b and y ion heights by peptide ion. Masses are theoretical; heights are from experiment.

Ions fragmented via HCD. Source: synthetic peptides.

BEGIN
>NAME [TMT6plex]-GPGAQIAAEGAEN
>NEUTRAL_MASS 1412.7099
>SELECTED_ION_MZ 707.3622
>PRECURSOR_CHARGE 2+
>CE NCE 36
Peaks
mass=640.362;height=100 [b5] | mass=824.483;height=47 [b7] | mass=753.446;height=45 [b6] | mass=895.520;height=23 [b8] | mass=512.303;height=19 [b4]
mass=133.061;height=16 [y1] | mass=1024.562;height=14 [b9] | mass=262.103;height=10 [y2] | mass=1081.584;height=10 [b10] | mass=441.266;height=6 [b3]
mass=287.192;height=5 [b1] | mass=1152.621;height=4 [b11] | mass=333.140;height=2 [y3] | mass=390.162;height=2 [y4] | mass=519.205;height=2 [y5]
mass=590.242;height=1 [y6]
END

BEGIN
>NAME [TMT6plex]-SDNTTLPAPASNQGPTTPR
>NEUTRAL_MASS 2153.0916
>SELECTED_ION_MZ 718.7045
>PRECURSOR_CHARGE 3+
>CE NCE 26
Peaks
mass=861.452;height=100 [b6] | mass=563.286;height=79 [y11²⁺] | mass=1125.565;height=67 [y11] | mass=647.320;height=56 [b4] | mass=1293.655;height=54 [y13]
mass=1029.541;height=46 [b8] | mass=748.367;height=44 [b5] | mass=628.341;height=21 [y6] | mass=957.475;height=18 [y9] | mass=272.172;height=10 [y2]
mass=756.400;height=10 [y7] | mass=870.443;height=10 [y8] | mass=1028.512;height=10 [y10] | mass=571.320;height=8 [y5] | mass=1196.602;height=8 [y12]
mass=1197.631;height=8 [b10] | mass=703.873;height=5 [y14²⁺]
END

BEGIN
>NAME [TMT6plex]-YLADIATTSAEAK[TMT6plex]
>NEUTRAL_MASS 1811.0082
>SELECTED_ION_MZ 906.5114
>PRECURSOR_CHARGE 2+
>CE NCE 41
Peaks
mass=692.382;height=100 [b4] | mass=376.276;height=95 [y1] | mass=393.234;height=75 [b1] | mass=506.318;height=35 [b2] | mass=447.313;height=33 [y2]
mass=577.355;height=21 [b3] | mass=576.355;height=19 [y3] | mass=805.466;height=19 [b5] | mass=734.425;height=13 [y5] | mass=876.503;height=13 [b6]
mass=835.472;height=12 [y6] | mass=647.393;height=11 [y4] | mass=936.520;height=8 [y7] | mass=1007.557;height=7 [y8] | mass=1120.641;height=5 [y9]
END

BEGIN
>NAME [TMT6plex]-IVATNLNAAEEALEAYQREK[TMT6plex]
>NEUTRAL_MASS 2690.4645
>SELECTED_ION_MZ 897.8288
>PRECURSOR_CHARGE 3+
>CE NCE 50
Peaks
mass=343.254;height=100 [b1] | mass=728.450;height=71 [b5] | mass=442.323;height=70 [b2] | mass=513.360;height=57 [b3] | mass=614.407;height=39 [b4]
mass=376.276;height=27 [y1] | mass=505.318;height=17 [y2] | mass=841.534;height=13 [b6] | mass=955.577;height=7 [b7] | mass=1023.578;height=7 [y6]
mass=1336.742;height=4 [y9] | mass=512.293;height=3 [y6²⁺] | mass=661.419;height=3 [y3] | mass=789.478;height=3 [y4] | mass=952.541;height=3 [y5]
mass=1152.621;height=3 [y7] | mass=1026.615;height=2 [b8] | mass=1097.652;height=2 [b9] | mass=1265.705;height=2 [y8] | mass=1465.785;height=1 [y10]
END

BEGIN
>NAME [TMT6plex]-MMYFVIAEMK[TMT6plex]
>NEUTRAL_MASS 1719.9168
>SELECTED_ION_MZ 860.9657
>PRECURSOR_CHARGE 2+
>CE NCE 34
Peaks
mass=901.451;height=100 [b5] | mass=802.383;height=92 [b4] | mass=707.396;height=88 [y4] | mass=492.251;height=87 [b2] | mass=361.211;height=86 [b1]
mass=655.315;height=79 [b3] | mass=820.480;height=79 [y5] | mass=507.316;height=72 [y2] | mass=1014.535;height=56 [b6] | mass=376.276;height=55 [y1]
mass=919.548;height=50 [y6] | mass=1066.617;height=48 [y7] | mass=636.359;height=41 [y3] | mass=1229.680;height=37 [y8] | mass=1214.615;height=32 [b8]
mass=1360.721;height=32 [y9] | mass=1085.573;height=31 [b7] | mass=1345.656;height=8 [b9]
END

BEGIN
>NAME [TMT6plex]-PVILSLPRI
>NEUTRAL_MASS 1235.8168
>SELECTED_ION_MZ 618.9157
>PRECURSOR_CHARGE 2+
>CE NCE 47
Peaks
mass=539.375;height=100 [b3] | mass=426.291;height=87 [b2] | mass=652.460;height=57 [b4] | mass=739.492;height=55 [b5] | mass=385.256;height=45 [y3]
mass=585.372;height=27 [y5] | mass=698.456;height=25 [y6] | mass=498.340;height=9 [y4] | mass=811.540;height=9 [y7] | mass=910.608;height=7 [y8]
mass=327.223;height=6 [b1] | mass=852.576;height=5 [b6] | mass=288.203;height=4 [y2] | mass=553.368;height=4 [b8²⁺] | mass=132.102;height=2 [y1]
END

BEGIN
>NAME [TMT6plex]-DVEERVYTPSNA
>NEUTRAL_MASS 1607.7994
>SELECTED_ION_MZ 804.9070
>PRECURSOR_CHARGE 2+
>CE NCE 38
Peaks
mass=345.197;height=100 [b1] | mass=573.308;height=63 [b3] | mass=388.183;height=46 [y4] | mass=444.266;height=35 [b2] | mass=702.351;height=31 [b4]
mass=204.098;height=23 [y2] | mass=1264.617;height=15 [y11] | mass=703.362;height=14 [b10²⁺] | mass=1036.506;height=14 [y9] | mass=291.130;height=13 [y3]
mass=611.319;height=9 [b8²⁺] | mass=907.463;height=9 [y8] | mass=489.230;height=8 [y5] | mass=560.795;height=8 [b7²⁺] | mass=760.383;height=7 [b11²⁺]
mass=858.452;height=6 [b5] | mass=1221.631;height=5 [b8] | mass=479.264;height=4 [b6²⁺] | mass=1165.548;height=3 [y10] | mass=659.846;height=2 [b9²⁺]
mass=1120.584;height=2 [b7]
END

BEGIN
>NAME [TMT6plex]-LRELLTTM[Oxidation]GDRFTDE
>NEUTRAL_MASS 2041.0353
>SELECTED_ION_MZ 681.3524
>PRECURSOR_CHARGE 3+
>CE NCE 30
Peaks
mass=667.305;height=100 [y5] | mass=688.376;height=100 [b10²⁺] | mass=263.087;height=50 [y2] | mass=427.787;height=50 [b5²⁺] | mass=528.834;height=50 [b7²⁺]
END

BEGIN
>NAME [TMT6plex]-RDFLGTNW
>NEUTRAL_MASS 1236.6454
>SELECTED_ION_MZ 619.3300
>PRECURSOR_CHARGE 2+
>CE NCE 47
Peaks
mass=501.298;height=100 [b2] | mass=386.271;height=81 [b1] | mass=205.097;height=75 [y1] | mass=409.740;height=69 [b5²⁺] | mass=648.367;height=50 [b3]
mass=818.472;height=44 [b5] | mass=761.451;height=37 [b4] | mass=381.229;height=31 [b4²⁺] | mass=460.264;height=25 [b6²⁺] | mass=517.285;height=25 [b7²⁺]
mass=919.520;height=16 [b6] | mass=319.140;height=12 [y2] | mass=1033.563;height=12 [b7]
END

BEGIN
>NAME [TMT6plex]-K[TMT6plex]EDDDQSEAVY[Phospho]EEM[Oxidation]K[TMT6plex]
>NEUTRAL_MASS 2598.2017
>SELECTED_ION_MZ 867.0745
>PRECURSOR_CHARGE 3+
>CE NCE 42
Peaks
mass=531.279;height=100 [b5²⁺] | mass=703.346;height=51 [b8²⁺] | mass=473.766;height=38 [b4²⁺] | mass=416.252;height=36 [b3²⁺] | mass=738.865;height=31 [b9²⁺]
mass=376.276;height=30 [y1] | mass=595.309;height=30 [b6²⁺] | mass=638.825;height=26 [b7²⁺] | mass=1061.552;height=11 [b5] | mass=358.739;height=6 [b2²⁺]
mass=587.428;height=6 [b1] | mass=788.399;height=6 [b10²⁺] | mass=831.498;height=6 [b3] | mass=946.525;height=6 [b4] | mass=523.311;height=5 [y2]
mass=652.354;height=4 [y3] | mass=1189.610;height=4 [b6] | mass=1405.685;height=4 [b8] | mass=294.218;height=3 [b1²⁺] | mass=781.396;height=3 [y4]
mass=1024.426;height=3 [y5] | mass=1476.722;height=2 [b9] | mass=909.914;height=1 [b11²⁺] | mass=1276.642;height=1 [b7]
END

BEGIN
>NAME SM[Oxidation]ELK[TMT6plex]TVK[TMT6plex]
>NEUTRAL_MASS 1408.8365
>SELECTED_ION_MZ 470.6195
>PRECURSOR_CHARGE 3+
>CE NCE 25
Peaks
mass=588.392;height=100 [y6²⁺] | mass=376.276;height=68 [y1] | mass=467.328;height=59 [y4²⁺] | mass=576.392;height=49 [y3] | mass=523.871;height=37 [y5²⁺]
mass=235.075;height=28 [b2] | mass=417.733;height=27 [b5²⁺] | mass=475.344;height=21 [y2] | mass=364.117;height=20 [b3] | mass=468.257;height=10 [b6²⁺]
mass=477.201;height=6 [b4] | mass=517.791;height=5 [b7²⁺] | mass=834.459;height=1 [b5]
END

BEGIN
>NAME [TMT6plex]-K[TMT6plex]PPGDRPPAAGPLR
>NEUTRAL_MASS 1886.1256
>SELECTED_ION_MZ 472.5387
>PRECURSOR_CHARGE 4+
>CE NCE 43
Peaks
mass=175.119;height=100 [y1] | mass=778.457;height=82 [y8] | mass=650.860;height=68 [y13²⁺] | mass=477.295;height=66 [b5²⁺] | mass=681.404;height=65 [y7]
mass=294.218;height=64 [b1²⁺] | mass=501.633;height=47 [b11³⁺] | mass=513.314;height=39 [y5] | mass=467.783;height=38 [y9²⁺] | mass=602.333;height=38 [y12²⁺]
mass=584.352;height=34 [y6] | mass=587.428;height=32 [b1] | mass=442.277;height=23 [y4] | mass=419.781;height=17 [b4²⁺] | mass=458.947;height=13 [b9³⁺]
mass=751.946;height=13 [b11²⁺] | mass=389.732;height=12 [y8²⁺] | mass=341.206;height=11 [y7²⁺] | mass=342.744;height=11 [b2²⁺] | mass=385.256;height=11 [y3]
mass=482.626;height=8 [b10³⁺] | mass=533.984;height=6 [b12³⁺] | mass=723.435;height=6 [b10²⁺] | mass=370.566;height=4 [b6³⁺] | mass=553.807;height=4 [y11²⁺]
mass=571.679;height=4 [b13³⁺] | mass=953.582;height=4 [b5] | mass=401.891;height=3 [y12³⁺] | mass=555.345;height=3 [b6²⁺] | mass=934.558;height=3 [y9]
mass=288.203;height=2 [y2]
END